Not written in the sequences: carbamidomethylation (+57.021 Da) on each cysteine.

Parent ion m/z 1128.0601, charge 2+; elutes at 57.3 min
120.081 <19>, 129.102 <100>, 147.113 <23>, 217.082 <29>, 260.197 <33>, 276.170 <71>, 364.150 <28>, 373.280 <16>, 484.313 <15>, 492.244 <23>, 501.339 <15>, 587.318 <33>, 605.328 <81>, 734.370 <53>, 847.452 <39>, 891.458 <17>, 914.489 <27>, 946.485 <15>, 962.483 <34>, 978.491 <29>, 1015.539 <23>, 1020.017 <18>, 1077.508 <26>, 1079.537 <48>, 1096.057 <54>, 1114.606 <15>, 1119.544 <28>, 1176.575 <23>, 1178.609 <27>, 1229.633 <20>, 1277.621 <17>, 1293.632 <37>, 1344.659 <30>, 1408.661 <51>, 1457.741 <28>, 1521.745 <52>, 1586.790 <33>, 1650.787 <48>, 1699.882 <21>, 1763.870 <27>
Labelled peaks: 120.081 (imm. F), 129.102 (y1-H2O+), 147.113 (y1+), 217.082 (b2+), 260.197 (y2+), 276.170 (internal-FK), 364.150 (b3+), 373.280 (y3+), 484.313 (y4-NH3+), 492.244 (b4+), 501.339 (y4+), 587.318 (b5-H2O+), 605.328 (b5+), 734.370 (b6+), 847.452 (b7+), 891.458 (y7+), 914.489 (y8-CH4SO+), 946.485 (y16++), 962.483 (b8+), 978.491 (y8+), 1015.539 (y9-CH4SO+), 1020.017 (y17++), 1077.508 (b9+), 1079.537 (y9+), 1096.057 (parent-CH4SO++), 1114.606 (y10-CH4SO+), 1119.544 (parent-NH3++), 1176.575 (b10+), 1178.609 (y10+), 1229.633 (y11-CH4SO+), 1277.621 (b11+), 1293.632 (y11+), 1344.659 (y12-CH4SO+), 1408.661 (y12+), 1457.741 (y13-CH4SO+), 1521.745 (y13+), 1586.790 (y14-CH4SO+), 1650.787 (y14+), 1699.882 (y15-CH4SO+), 1763.870 (y15+)
Leading candidate: SEFKLELDDVTSNM[Oxidation]EQIIK
Confidence in the match: 99%
Could also be: none found
Mods: oxidation on M14
Chemical formula: C97H159N23O36S
Cleavages seen: 15 of 18
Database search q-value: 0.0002

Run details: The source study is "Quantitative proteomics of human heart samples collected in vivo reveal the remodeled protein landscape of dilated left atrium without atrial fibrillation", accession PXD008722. Sampled organism(s): Homo sapiens. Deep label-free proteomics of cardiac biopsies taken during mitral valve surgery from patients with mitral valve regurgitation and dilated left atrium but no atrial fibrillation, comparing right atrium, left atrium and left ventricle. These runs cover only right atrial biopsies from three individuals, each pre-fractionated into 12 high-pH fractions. Experimental condition: material: right atrium biopsy; clinical group: mitral valve regurgitation; fraction: 9. The proteins underwent trypsin digestion. Measured on Q Exactive (HCD).